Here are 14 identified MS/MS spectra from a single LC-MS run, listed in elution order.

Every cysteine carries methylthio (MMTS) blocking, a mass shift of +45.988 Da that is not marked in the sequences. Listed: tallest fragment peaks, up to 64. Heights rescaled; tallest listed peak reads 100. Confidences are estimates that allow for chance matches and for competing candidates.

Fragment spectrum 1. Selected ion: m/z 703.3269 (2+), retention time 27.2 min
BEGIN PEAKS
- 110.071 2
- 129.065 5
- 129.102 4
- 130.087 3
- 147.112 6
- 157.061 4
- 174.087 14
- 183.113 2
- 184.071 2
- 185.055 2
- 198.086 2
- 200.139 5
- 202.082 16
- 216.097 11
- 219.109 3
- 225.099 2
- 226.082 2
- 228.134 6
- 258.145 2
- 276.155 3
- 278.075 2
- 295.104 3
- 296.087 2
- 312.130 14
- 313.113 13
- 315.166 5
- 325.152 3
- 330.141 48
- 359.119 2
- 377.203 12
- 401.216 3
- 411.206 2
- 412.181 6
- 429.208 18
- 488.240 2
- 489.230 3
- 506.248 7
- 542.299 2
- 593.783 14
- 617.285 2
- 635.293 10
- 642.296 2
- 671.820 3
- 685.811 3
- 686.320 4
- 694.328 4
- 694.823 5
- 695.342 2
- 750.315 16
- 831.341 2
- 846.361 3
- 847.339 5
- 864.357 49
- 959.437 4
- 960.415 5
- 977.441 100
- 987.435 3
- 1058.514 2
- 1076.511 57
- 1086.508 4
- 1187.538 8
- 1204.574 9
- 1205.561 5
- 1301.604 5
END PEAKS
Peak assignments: 147.11 = y1 | 276.16 = y2 | 377.20 = y3 | 506.25 = y4 | 635.29 = y5 | 750.32 = y6 | 864.36 = y7 | 977.44 = y8 | 489.23 = y8^2 | 1076.51 = y9 | 1204.57 = y10 | 202.08 = b2 | 330.14 = b3 | 429.21 = b4 | 542.30 = b5 | 129.10 = y1-H2O | 130.09 = y1-NH3 | 258.15 = y2-H2O | 847.34 = y7-NH3 | 959.44 = y8-H2O | 960.42 = y8-NH3 | 1187.54 = y10-NH3 | 593.78 = y10-H2O^2 | 184.07 = b2-H2O | 185.06 = b2-NH3 | 312.13 = b3-H2O | 313.11 = b3-NH3 | 412.18 = b4-NH3 | 174.09 = a2 | 401.22 = a4 | 198.09 = SQ-H2O internal | 200.14 = QV-CO internal | 216.10 = SQ internal | 228.13 = QV internal | 315.17 = SQV internal | 359.12 = NDE internal
Candidate: NSQVLNDEETEK
Certainty: 99%
Not ruled out: none in contention
Precursor error: +1.7 ppm

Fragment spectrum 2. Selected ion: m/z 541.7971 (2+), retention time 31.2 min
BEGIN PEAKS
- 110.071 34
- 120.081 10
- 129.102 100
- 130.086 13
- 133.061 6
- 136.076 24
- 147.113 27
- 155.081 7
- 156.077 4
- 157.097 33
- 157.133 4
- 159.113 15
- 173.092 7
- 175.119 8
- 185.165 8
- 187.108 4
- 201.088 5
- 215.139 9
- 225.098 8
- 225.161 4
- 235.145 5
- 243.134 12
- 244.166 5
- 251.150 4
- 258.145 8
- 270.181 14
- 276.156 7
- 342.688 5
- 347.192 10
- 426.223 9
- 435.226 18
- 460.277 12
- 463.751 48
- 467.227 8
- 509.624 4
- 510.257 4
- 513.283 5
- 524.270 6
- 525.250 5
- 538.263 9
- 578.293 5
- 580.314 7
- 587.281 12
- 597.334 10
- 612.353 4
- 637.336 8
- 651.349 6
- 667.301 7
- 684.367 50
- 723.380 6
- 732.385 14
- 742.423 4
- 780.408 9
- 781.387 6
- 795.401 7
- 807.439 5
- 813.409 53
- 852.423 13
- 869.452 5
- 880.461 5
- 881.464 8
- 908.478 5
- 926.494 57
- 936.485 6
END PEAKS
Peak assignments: 147.11 = y1 | 276.16 = y2 | 347.19 = y3 | 460.28 = y4 | 597.33 = y5 | 684.37 = y6 | 342.69 = y6^2 | 813.41 = y7 | 926.49 = y8 | 463.75 = y8^2 | 513.28 = y9^2 | 157.10 = b2 | 270.18 = b3 | 807.44 = b8 | 936.49 = b9 | 130.09 = y1-NH3 | 258.15 = y2-H2O | 580.31 = y5-NH3 | 795.40 = y7-H2O | 908.48 = y8-H2O | 129.10 = a2 | 173.09 = AE-CO internal | 201.09 = AE internal | 215.14 = LE-CO internal | 225.10 = SH internal | 243.13 = LE internal | 251.15 = HL internal | 467.23 = LESH internal | 110.07 = Imm-H
Candidate: GVLESHLAEK
Certainty: 99%
Not ruled out: none in contention
Precursor error: +2.7 ppm

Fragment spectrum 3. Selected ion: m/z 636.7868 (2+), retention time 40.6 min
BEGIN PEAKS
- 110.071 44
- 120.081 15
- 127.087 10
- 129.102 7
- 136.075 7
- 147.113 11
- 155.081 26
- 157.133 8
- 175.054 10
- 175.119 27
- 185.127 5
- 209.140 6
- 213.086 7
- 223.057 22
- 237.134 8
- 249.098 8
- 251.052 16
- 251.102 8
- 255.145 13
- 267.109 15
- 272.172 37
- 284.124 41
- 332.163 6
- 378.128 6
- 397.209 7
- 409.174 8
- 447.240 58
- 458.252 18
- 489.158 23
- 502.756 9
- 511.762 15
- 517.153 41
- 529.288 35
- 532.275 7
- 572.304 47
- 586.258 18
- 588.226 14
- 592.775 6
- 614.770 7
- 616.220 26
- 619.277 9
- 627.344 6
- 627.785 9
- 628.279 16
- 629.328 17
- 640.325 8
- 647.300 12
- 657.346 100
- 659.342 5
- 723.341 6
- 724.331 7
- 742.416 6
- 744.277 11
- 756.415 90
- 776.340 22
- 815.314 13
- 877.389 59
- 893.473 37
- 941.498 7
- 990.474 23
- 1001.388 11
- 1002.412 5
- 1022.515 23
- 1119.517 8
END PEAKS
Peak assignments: 175.12 = y1 | 272.17 = y2 | 458.25 = y3 | 529.29 = y4 | 657.35 = y5 | 756.42 = y6 | 893.47 = y7 | 447.24 = y7^2 | 1022.52 = y8 | 511.76 = y8^2 | 586.26 = y9^2 | 251.05 = b2 | 517.15 = b4 | 616.22 = b5 | 744.28 = b6 | 815.31 = b7 | 1001.39 = b8 | 255.15 = y2-NH3 | 640.33 = y5-NH3 | 502.76 = y8-H2O^2 | 223.06 = a2 | 489.16 = a4 | 588.23 = a5 | 627.79 = p-H2O^2 | 209.14 = HV-CO internal | 237.13 = HV internal | 249.10 = EH-H2O internal | 267.11 = EH internal | 110.07 = Imm-H
Candidate: TCEHVQAWPR
Certainty: 99%
Not ruled out: none in contention
Precursor error: +4.0 ppm

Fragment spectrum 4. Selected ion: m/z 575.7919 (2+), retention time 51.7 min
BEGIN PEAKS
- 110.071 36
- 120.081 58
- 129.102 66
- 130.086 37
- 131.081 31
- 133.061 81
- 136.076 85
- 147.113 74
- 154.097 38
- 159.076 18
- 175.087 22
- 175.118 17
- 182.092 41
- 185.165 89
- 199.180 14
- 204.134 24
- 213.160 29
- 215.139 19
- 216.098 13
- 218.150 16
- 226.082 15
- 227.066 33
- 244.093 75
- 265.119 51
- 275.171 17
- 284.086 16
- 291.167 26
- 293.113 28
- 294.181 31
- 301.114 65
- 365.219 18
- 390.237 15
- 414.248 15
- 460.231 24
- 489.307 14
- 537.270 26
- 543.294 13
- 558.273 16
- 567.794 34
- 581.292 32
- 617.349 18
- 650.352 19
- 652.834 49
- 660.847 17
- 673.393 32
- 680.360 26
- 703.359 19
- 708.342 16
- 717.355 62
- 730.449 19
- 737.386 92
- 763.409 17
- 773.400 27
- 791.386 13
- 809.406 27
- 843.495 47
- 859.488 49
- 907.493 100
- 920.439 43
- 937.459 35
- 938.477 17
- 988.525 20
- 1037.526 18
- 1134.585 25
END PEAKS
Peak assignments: 147.11 = y1 | 204.13 = y2 | 291.17 = y3 | 390.24 = y4 | 537.27 = y5 | 650.35 = y6 | 737.39 = y7 | 907.49 = y9 | 244.09 = b2 | 301.11 = b3 | 129.10 = y1-H2O | 130.09 = y1-NH3 | 673.39 = y7-CH4SO | 843.50 = y9-CH4SO | 226.08 = b2-H2O | 227.07 = b2-NH3 | 284.09 = b3-NH3 | 216.10 = a2
Candidate: DQGLSIM(ox)VSGK
Certainty: 99%
Not ruled out: none in contention
Precursor error: -0.6 ppm

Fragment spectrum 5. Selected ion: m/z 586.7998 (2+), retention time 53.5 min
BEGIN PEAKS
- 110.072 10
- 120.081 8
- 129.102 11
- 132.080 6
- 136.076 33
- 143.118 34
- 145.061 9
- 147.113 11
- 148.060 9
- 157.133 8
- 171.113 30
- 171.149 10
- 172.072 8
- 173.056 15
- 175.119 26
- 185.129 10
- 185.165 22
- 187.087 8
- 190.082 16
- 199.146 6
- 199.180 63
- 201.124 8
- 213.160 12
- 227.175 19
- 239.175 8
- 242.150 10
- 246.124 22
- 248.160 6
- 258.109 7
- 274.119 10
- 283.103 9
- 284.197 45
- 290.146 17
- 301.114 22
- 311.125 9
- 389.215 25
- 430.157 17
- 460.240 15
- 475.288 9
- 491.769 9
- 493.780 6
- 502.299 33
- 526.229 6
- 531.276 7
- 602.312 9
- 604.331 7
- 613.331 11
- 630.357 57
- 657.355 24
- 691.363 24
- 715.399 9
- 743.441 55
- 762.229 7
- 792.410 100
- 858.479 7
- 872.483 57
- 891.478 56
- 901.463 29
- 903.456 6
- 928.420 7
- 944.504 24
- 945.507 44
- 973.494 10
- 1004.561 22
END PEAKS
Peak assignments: 175.12 = y1 | 290.15 = y2 | 389.22 = y3 | 502.30 = y4 | 630.36 = y5 | 743.44 = y6 | 872.48 = y7 | 173.06 = b2 | 301.11 = b3 | 430.16 = b4 | 613.33 = y5-NH3 | 491.77 = y8-H2O^2 | 283.10 = b3-H2O | 145.06 = a2
Candidate: DGQELQIVDR
Certainty: 99%
Not ruled out: none in contention
Precursor error: +1.5 ppm

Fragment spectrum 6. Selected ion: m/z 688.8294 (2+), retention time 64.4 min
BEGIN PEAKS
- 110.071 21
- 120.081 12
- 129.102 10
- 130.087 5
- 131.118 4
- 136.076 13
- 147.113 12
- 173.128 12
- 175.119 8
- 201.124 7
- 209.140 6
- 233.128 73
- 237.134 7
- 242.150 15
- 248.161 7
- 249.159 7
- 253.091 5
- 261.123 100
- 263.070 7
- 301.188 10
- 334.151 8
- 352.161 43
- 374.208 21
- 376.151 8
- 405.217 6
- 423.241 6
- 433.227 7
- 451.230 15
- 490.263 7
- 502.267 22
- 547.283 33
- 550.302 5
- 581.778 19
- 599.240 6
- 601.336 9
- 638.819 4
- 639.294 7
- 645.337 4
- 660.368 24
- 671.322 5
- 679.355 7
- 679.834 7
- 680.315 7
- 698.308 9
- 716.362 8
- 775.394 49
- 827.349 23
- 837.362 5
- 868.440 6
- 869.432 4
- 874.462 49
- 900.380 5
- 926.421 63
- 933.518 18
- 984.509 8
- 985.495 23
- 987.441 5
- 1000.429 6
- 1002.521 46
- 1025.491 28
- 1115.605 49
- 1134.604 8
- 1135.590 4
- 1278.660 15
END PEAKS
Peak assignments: 175.12 = y1 | 599.24 = y4 | 698.31 = y5 | 827.35 = y6 | 926.42 = y7 | 1025.49 = y8 | 581.78 = y9^2 | 639.29 = y10^2 | 352.16 = b3 | 451.23 = b4 | 550.30 = b5 | 334.15 = b3-H2O | 680.32 = p-NH3^2 | 110.07 = Imm-H | 120.08 = Imm-F
Candidate: VDHVVEVCFQR
Certainty: 99%
Not ruled out: none in contention
Precursor error: +4.8 ppm

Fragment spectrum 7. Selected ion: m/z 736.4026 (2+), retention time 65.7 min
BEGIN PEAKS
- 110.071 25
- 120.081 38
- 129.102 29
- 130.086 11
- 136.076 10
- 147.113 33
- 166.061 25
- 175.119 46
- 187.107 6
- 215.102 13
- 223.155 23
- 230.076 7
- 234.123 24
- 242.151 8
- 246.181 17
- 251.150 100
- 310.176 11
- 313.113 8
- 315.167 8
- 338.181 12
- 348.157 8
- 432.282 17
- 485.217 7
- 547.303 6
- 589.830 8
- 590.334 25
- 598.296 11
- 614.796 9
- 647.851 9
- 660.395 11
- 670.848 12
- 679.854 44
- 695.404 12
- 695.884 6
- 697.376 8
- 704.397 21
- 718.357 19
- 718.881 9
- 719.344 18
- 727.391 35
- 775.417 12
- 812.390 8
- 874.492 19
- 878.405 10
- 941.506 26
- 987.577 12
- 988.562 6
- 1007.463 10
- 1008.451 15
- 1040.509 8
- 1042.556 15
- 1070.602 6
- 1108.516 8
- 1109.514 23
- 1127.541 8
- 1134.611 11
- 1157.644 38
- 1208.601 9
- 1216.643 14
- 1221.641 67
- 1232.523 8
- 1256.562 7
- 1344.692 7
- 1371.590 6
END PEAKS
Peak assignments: 147.11 = y1 | 246.18 = y2 | 432.28 = y4 | 547.30 = y5 | 660.40 = y6 | 775.42 = y7 | 874.49 = y8 | 987.58 = y9 | 1134.61 = y10 | 1221.64 = y11 | 679.85 = y12^2 | 251.15 = b2 | 338.18 = b3 | 485.22 = b4 | 598.30 = b5 | 697.38 = b6 | 812.39 = b7 | 1040.51 = b9 | 1127.54 = b10 | 129.10 = y1-H2O | 130.09 = y1-NH3 | 1157.64 = y11-CH4SO | 647.85 = y12-CH4SO^2 | 670.85 = y12-H2O^2 | 1208.60 = b11-H2O | 223.16 = a2 | 704.40 = p-CH4SO^2 | 727.39 = p-H2O^2 | 187.11 = SV internal | 215.10 = VD internal | 348.16 = SM(ox)I internal | 110.07 = Imm-H
Candidate: LHSM(ox)IVDLDSVVK
Certainty: 90%
Not ruled out: none in contention
Precursor error: +10.5 ppm

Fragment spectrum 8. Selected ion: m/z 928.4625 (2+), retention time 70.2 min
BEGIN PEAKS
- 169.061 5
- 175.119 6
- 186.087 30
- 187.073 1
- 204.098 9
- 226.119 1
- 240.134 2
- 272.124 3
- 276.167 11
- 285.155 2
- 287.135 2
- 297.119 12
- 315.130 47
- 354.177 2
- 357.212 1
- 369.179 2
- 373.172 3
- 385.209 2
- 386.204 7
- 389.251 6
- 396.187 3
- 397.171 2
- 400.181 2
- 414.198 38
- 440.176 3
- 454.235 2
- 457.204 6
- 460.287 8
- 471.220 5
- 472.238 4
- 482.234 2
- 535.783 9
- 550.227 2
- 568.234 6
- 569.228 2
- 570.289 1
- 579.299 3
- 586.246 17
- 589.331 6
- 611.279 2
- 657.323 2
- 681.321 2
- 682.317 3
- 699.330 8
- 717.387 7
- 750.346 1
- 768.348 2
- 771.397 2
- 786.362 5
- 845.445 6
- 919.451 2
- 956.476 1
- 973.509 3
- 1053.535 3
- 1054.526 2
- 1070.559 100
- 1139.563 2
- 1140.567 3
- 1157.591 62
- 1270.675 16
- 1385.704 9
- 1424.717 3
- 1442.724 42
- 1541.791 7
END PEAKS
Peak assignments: 175.12 = y1 | 276.17 = y2 | 389.25 = y3 | 460.29 = y4 | 589.33 = y5 | 717.39 = y6 | 845.45 = y7 | 973.51 = y8 | 1070.56 = y9 | 535.78 = y9^2 | 1157.59 = y10 | 579.30 = y10^2 | 1270.68 = y11 | 1385.70 = y12 | 1442.72 = y13 | 1541.79 = y14 | 771.40 = y14^2 | 187.07 = b2 | 315.13 = b3 | 414.20 = b4 | 471.22 = b5 | 586.25 = b6 | 699.33 = b7 | 786.36 = b8 | 956.48 = y8-NH3 | 1053.54 = y9-NH3 | 1140.57 = y10-NH3 | 570.29 = y10-H2O^2 | 1424.72 = y13-H2O | 169.06 = b2-H2O | 297.12 = b3-H2O | 396.19 = b4-H2O | 397.17 = b4-NH3 | 568.23 = b6-H2O | 681.32 = b7-H2O | 768.35 = b8-H2O | 287.14 = a3 | 386.20 = a4 | 919.45 = p-H2O^2 | 186.09 = GQ internal | 226.12 = PQ internal | 272.12 = VGD internal | 285.16 = GQV internal | 354.18 = PQQ internal | 373.17 = GDLS internal | 385.21 = VGDL internal | 400.18 = QVGD internal | 457.20 = QQEA internal | 482.23 = PQQQ internal | 611.28 = PQQQE internal | 682.32 = PQQQEA internal
Candidate: (ac)-SGQVGDLSPQQQEALTR
Certainty: 99%
Not ruled out: none in contention
Precursor error: +1.8 ppm

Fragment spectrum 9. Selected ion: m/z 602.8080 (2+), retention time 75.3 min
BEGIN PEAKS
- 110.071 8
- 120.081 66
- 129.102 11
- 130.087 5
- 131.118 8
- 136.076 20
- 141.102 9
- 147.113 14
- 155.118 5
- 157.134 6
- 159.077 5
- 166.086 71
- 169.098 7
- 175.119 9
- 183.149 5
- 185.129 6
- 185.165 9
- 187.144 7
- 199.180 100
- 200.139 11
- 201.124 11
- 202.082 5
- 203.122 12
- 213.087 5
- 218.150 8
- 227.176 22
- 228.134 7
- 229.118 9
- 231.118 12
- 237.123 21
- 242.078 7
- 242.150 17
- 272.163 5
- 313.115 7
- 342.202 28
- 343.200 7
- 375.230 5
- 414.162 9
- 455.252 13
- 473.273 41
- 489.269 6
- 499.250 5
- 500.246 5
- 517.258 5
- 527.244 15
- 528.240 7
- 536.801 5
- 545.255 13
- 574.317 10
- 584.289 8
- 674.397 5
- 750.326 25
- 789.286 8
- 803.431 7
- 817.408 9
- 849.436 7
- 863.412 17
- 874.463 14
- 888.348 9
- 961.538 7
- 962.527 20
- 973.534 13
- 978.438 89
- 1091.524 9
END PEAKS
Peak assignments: 147.11 = y1 | 473.27 = y4 | 750.33 = y6 | 863.41 = y7 | 978.44 = y8 | 1091.52 = y9 | 227.18 = b2 | 342.20 = b3 | 129.10 = y1-H2O | 130.09 = y1-NH3 | 199.18 = a2
Candidate: LIDLCQPTQK
Certainty: 99%
Not ruled out: none in contention
Precursor error: +1.9 ppm

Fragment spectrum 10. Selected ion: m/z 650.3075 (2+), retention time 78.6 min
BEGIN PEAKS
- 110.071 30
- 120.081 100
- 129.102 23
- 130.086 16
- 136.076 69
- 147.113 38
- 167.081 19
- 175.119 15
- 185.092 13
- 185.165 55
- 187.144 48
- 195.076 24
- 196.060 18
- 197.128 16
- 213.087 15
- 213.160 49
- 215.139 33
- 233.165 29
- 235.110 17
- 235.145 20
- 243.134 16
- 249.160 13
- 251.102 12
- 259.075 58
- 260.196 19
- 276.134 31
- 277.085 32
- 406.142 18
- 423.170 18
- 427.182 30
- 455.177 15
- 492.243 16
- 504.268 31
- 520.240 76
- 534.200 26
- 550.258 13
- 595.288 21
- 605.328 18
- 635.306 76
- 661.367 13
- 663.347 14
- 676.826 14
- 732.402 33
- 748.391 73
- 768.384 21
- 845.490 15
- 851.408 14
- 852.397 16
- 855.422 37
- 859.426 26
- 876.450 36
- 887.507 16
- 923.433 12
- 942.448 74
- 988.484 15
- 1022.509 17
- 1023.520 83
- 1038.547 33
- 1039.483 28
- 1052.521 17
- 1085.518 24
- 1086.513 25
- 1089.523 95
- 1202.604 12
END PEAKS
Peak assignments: 147.11 = y1 | 260.20 = y2 | 504.27 = y4 | 635.31 = y5 | 748.39 = y6 | 876.45 = y7 | 1023.52 = y8 | 277.09 = b2 | 129.10 = y1-H2O | 130.09 = y1-NH3 | 859.43 = y7-NH3 | 213.09 = b2-CH4SO | 259.08 = b2-H2O | 406.14 = b3-H2O | 534.20 = b4-H2O | 423.17 = M(ox)FQ internal | 120.08 = Imm-F
Candidate: EM(ox)FQIMDEIK
Certainty: 99%
Not ruled out: none in contention
Precursor error: +9.1 ppm

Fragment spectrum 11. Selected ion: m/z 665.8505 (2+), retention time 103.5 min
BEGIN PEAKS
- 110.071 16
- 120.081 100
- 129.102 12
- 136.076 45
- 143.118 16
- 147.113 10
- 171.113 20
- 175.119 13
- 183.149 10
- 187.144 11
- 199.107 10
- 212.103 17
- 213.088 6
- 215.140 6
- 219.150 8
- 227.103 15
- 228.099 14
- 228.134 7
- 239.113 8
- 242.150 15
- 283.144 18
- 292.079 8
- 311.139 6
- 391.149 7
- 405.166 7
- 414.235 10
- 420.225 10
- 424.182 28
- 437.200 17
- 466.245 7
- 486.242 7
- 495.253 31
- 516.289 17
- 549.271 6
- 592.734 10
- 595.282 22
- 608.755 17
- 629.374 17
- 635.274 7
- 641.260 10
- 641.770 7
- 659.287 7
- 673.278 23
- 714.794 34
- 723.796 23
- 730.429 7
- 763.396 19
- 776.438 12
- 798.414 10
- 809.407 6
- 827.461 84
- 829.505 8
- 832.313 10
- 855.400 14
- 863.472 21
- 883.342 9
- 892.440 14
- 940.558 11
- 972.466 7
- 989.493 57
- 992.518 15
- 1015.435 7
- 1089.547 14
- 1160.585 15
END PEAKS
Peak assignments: 175.12 = y1 | 827.46 = y7 | 414.24 = y7^2 | 940.56 = y8 | 1089.55 = y9 | 1160.59 = y10 | 171.11 = b2 | 242.15 = b3 | 391.15 = b4 | 143.12 = a2
Candidate: VAACLPIDDVLR
Certainty: 90%
Not ruled out: none in contention
Precursor error: +6.0 ppm

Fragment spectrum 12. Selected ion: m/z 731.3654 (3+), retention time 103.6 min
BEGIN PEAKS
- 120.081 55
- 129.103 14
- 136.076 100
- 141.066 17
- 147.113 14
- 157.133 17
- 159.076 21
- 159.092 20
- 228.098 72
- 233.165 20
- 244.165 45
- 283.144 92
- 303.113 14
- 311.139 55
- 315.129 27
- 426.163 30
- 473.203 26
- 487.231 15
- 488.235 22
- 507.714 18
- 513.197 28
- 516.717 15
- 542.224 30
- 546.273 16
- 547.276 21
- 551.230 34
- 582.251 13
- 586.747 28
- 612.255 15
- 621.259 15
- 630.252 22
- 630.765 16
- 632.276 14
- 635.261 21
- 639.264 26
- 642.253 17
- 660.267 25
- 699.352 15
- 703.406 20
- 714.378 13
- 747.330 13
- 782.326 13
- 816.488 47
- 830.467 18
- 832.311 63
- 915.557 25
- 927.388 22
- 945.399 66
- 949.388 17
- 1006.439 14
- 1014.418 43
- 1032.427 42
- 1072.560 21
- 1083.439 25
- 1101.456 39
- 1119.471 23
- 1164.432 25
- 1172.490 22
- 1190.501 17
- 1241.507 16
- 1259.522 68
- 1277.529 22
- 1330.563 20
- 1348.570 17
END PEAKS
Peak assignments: 147.11 = y1 | 703.41 = y6 | 816.49 = y7 | 915.56 = y8 | 699.35 = b6 | 1164.43 = b10 | 1277.53 = b11 | 639.26 = b11^2 | 129.10 = y1-H2O | 228.10 = b4-NH3^2 | 1259.52 = b11-H2O | 630.25 = b11-H2O^2 | 630.77 = b11-NH3^2
Candidate: GREENISCDNLVLEINSLK
Certainty: 90%
Not ruled out: none in contention
Precursor error: +6.0 ppm

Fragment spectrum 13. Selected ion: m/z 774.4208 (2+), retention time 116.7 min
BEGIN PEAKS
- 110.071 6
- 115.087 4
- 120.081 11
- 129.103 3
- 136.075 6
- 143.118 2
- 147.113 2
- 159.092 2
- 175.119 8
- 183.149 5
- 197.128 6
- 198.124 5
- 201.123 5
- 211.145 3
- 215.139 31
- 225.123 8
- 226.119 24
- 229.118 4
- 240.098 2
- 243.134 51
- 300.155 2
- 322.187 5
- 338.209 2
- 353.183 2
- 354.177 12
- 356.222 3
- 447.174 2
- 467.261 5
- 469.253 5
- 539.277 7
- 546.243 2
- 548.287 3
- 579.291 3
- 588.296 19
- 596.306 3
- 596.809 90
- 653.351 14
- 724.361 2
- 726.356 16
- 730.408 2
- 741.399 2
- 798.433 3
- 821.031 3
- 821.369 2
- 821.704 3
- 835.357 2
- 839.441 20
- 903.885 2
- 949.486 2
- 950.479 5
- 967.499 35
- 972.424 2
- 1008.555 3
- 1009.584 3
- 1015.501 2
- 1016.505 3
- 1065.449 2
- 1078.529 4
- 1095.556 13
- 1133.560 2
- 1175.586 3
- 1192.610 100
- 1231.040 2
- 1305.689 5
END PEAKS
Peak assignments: 175.12 = y1 | 322.19 = y2 | 469.25 = y3 | 726.36 = y5 | 839.44 = y6 | 967.50 = y7 | 1095.56 = y8 | 548.29 = y8^2 | 1192.61 = y9 | 596.81 = y9^2 | 1305.69 = y10 | 653.35 = y10^2 | 243.13 = b2 | 356.22 = b3 | 949.49 = y7-H2O | 950.48 = y7-NH3 | 1078.53 = y8-NH3 | 539.28 = y8-H2O^2 | 1175.59 = y9-NH3 | 588.30 = y9-NH3^2 | 225.12 = b2-H2O | 338.21 = b3-H2O | 215.14 = a2 | 183.15 = LP-CO internal | 198.12 = PQ-CO internal | 211.15 = LP internal | 226.12 = PQ internal | 354.18 = PQQ internal | 467.26 = LPQQ internal | 596.31 = PQQLE internal | 724.36 = PQQLEQ internal | 120.08 = Imm-F
Candidate: ELLPQQLEQFFR
Certainty: 99%
Not ruled out: none in contention
Precursor error: +8.2 ppm

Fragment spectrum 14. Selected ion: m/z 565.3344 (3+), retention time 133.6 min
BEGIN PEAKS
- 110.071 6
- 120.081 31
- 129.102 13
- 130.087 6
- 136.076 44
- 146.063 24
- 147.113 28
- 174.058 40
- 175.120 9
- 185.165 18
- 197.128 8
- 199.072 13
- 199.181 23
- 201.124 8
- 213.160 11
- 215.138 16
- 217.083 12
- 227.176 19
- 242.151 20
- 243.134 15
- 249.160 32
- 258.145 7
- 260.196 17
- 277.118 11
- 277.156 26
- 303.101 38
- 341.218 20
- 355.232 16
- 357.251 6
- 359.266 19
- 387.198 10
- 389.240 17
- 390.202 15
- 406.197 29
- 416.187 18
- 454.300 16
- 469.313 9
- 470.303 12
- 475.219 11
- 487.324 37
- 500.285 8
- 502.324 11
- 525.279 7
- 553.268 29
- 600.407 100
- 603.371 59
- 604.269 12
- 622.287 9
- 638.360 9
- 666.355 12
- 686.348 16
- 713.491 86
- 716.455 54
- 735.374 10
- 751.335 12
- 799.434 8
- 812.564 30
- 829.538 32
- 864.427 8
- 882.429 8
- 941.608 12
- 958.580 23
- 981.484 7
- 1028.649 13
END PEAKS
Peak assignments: 147.11 = y1 | 260.20 = y2 | 359.27 = y3 | 487.32 = y4 | 600.41 = y5 | 713.49 = y6 | 357.25 = y6^2 | 812.56 = y7 | 941.61 = y8 | 1028.65 = y9 | 277.16 = b2 | 406.20 = b3 | 553.27 = b4 | 666.36 = b5 | 882.43 = b7 | 981.48 = b8 | 129.10 = y1-H2O | 130.09 = y1-NH3 | 469.31 = y4-H2O | 470.30 = y4-NH3 | 735.37 = b6-H2O | 864.43 = b7-H2O | 249.16 = a2 | 638.36 = a5 | 185.17 = VI-CO internal | 199.07 = SE-H2O internal | 199.18 = II-CO internal | 201.12 = IS internal | 213.16 = VI internal | 215.14 = LE-CO internal | 217.08 = SE internal | 227.18 = II internal | 242.15 = IQ internal | 243.13 = LE internal | 277.12 = EF internal | 341.22 = IQV internal | 355.23 = IIQ internal | 390.20 = LEF internal | 454.30 = VIIQ internal | 120.08 = Imm-F | 136.08 = Imm-Y
Candidate: YLEFISEVIIQVLK
Certainty: 99%
Not ruled out: none in contention
Precursor error: +6.6 ppm

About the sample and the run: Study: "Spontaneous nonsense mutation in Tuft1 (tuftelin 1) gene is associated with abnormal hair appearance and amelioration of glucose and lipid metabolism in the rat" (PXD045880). Sample species: Rattus norvegicus. The study asks how a spontaneous nonsense mutation in the Tuft1 gene, found in the BXH6 recombinant inbred rat strain, affects glucose and lipid metabolism. Liver proteomes of four wild-type and four Tuft1 mutant BXH6 rats were compared by label-free DDA proteomics. Proteolytic enzyme: trypsin. Spectra from Orbitrap Exploris 480, fragmentation method HCD.